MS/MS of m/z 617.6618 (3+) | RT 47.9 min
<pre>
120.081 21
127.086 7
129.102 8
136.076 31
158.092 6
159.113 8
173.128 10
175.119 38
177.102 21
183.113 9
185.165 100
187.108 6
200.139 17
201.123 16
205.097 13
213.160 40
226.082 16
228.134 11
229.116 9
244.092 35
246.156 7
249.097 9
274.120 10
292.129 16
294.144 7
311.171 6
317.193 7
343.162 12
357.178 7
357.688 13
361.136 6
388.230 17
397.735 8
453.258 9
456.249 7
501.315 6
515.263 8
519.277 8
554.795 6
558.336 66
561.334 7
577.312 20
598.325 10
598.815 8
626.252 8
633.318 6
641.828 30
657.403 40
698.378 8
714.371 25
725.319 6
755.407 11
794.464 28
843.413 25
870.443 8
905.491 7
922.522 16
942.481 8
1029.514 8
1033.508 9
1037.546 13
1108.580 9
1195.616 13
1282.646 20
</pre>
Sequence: IVENISSADQHVGLAAAR [0.99]
Mods: none
Molecular formula: C78H131N25O27
Calculated mass: 1849.9646 Da
Protein match: Uncharacterized protein (PTSG_09450, F2UMN3)
Protein positions: 425-442
Species: Salpingoeca rosetta
Neutral mass: 1849.964 Da
Stretches of unproven order: I1-V2, E3-N4
Interpreted peaks:
185.165 → a2
558.336 → y6
213.160 → b2
657.403 → y7
175.119 → y1
244.092 → internal EN
641.828 → y13^2
794.464 → y8
1282.646 → y13
388.230 → y4
200.139 → internal NI-28
226.082 → internal EN-18
922.522 → y9
201.123 → internal IS
1037.546 → y10
1195.616 → y12
343.162 → internal VEN
228.134 → internal NI
173.128 → internal IS-28
1108.580 → y11
183.113 → internal IS-18
397.735 → y8^2
519.277 → y10^2
456.249 → b4
357.178 → internal ENI
317.193 → y3
246.156 → y2
905.491 → y9-17
361.136 → internal SSAD
554.795 → y11^2
158.092 → y1-17
501.315 → y5
633.318 → y13-17^2

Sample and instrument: For digestion, trypsin was used.